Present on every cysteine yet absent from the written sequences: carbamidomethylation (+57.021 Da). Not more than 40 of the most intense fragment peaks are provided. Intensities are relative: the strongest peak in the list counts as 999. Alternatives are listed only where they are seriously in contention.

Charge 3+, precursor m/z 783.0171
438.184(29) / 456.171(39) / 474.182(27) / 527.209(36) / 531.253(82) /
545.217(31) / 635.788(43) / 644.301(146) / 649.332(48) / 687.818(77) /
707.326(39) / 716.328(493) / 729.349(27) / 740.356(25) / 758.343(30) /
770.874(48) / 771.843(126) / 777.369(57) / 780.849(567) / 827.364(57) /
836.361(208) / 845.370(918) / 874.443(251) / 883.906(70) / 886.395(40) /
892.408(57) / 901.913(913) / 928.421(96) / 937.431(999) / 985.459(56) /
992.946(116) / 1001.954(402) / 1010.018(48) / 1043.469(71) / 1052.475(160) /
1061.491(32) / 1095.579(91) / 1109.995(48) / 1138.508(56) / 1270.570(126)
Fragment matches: y9 = 1061.49; y9^2 = 531.25; y11^2 +PE = 644.30; y12^2 +S = 687.82; y13^2 +G = 716.33; y14^2 +E = 780.85; y15^2 +E = 845.37; y16^2 +L = 901.91; y17^2 +A = 937.43; y18^2 +E = 1001.95; y19^2 +T = 1052.48; y20^2 +D = 1110.00; y21^2 +G = 1138.51; b5 = 474.18; b6 +A = 545.22; y6-NH3 = 758.34; y7-NH3 = 886.40; y11-NH3 = 1270.57; y11-NH3^2 = 635.79; y13-H2O^2 = 707.33; y14-H2O^2 = 771.84; y15-H2O^2 = 836.36; y17-H2O^2 = 928.42; y18-H2O^2 = 992.95; b5-H2O = 456.17; b6-H2O = 527.21
Possible sequences:
1. AGDTEALEEGSPEGTQGEREER (99%)
Error: +3.7 ppm
Explained intensity: 86%
Bond coverage: 12 of 21
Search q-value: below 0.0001
Organism: Toxoplasma gondii

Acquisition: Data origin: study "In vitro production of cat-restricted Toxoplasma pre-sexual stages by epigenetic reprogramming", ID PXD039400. Species listed for the study: Homo sapiens and Toxoplasma gondii RH. Recorded for this sample: strain: RH AP2XII-1 mAID / AP2XI-2 mAID; material: infected human foreskin fibroblast cells; genotype: AP2XII-1 and AP2XI-2 conditional double knockdown (auxin-inducible degron); treatment: indole-3-acetic acid (AP2 depletion); time: 48 h; medium: DMEM with 10% fetal bovine serum. The proteins were cleaved with trypsin. For these measurements the instrument was Q Exactive HF.